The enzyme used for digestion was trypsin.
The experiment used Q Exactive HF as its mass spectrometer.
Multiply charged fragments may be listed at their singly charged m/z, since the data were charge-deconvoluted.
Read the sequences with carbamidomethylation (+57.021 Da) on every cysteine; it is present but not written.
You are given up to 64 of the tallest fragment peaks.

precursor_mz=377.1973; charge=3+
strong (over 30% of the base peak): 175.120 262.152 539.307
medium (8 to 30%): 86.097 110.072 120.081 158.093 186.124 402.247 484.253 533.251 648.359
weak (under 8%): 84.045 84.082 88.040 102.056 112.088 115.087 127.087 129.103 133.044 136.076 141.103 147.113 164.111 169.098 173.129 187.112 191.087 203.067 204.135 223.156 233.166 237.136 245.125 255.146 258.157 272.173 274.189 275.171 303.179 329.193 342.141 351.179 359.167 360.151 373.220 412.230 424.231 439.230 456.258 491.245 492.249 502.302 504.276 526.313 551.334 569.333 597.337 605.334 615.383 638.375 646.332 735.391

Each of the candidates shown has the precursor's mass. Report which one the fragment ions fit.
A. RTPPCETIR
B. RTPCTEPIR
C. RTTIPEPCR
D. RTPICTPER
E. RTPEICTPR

Candidate E, RTPEICTPR.

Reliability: 0.99
Explained peaks: 84.05 (imm(E-18)), 86.10 (imm(L/I)), 102.06 (imm(E)), 112.09 (imm(R-17)), 133.04 (imm(C(cam))), 158.09 (y1-17), 175.12 (y1), 187.11 (y3^2), 255.15 (y2-17), 258.16 (b2), 272.17 (y2), 373.22 (y3), 456.26 (a4), 484.25 (b4), 533.25 (y4), 597.34 (b5), 646.33 (y5)